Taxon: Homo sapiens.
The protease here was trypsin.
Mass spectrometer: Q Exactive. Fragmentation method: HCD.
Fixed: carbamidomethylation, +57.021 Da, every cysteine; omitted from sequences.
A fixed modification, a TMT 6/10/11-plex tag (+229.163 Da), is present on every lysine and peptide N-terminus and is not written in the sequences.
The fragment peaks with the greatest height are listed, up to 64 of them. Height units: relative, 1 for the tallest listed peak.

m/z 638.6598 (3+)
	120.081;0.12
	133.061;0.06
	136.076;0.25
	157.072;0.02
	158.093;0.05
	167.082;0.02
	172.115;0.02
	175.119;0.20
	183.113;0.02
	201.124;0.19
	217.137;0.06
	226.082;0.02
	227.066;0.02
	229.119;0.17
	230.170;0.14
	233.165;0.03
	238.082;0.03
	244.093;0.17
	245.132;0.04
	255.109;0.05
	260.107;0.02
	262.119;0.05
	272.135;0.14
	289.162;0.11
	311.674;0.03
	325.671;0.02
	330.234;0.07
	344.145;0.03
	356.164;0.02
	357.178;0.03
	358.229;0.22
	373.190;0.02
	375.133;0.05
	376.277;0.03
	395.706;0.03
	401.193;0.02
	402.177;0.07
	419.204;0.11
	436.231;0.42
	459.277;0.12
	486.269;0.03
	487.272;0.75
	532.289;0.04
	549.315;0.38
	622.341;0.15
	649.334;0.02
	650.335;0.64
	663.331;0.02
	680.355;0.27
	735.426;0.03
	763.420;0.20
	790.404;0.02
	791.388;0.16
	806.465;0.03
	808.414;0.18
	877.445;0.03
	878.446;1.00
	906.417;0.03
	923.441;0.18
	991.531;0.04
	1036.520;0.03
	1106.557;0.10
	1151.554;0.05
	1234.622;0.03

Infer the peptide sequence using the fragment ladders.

Precursor neutral mass is 1912.958 Da (m/z 638.6598, charge state 3+).

y series, read from the C-terminus, beginning at water plus a proton (19.018):
y1 175.119: +156.101 = R
y2 289.162: +114.043 = N
y3 436.231: +147.069 = F
y4 549.315: +113.084 = L/I
y5 680.355: +131.040 = M
y6 808.414: +128.059 = Q
y7 923.441: +115.027 = D
y8 1036.520: +113.079 = L/I
y9 1151.554: +115.034 = D
MH+ - last y ion: 762.41 = residues left unassigned

b series (read from the N-terminus; start 1.007, a proton):
b1 358.229: +357.222 = Q with the terminal +229.16
b2 487.272: +129.043 = E
b3 650.335: +163.063 = Y
b4 763.420: +113.085 = L/I
b5 878.446: +115.026 = D
b6 991.531: +113.085 = L/I
b7 1106.557: +115.026 = D
b8 1234.622: +128.065 = Q

The sequence assigned to this spectrum is QEYLDIDQMIFNR, and its computed mass is 1912.956 Da. The ladders do not distinguish L from I.

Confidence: 99%
Labelled peaks: imm(F) (120.081), imm(Y) (136.076), y1-NH3 (158.093), y1 (175.119), LD-CO internal (201.124), MI-CO internal (217.137), LD internal (229.119), cleaved tag (230.170), DQ internal (244.093), MI internal (245.132), QM internal (260.107), FN internal (262.119), y2-NH3 (272.135), y2 (289.162), a1 (330.234), DID internal (344.145), IDQ internal (357.178), b1 (358.229), QMI internal (373.190), DQM internal (375.133), y3-NH3 (419.204), y3 (436.231), a2 (459.277), b2 (487.272), y4-NH3 (532.289), y4 (549.315), a3 (622.341), b3 (650.335), y5-NH3 (663.331), y5 (680.355), a4 (735.426), b4 (763.420), y6-NH3 (791.388), y6 (808.414), b5 (878.446), y7-NH3 (906.417), y7 (923.441), b6 (991.531), y8 (1036.520), b7 (1106.557), y9 (1151.554), b8 (1234.622)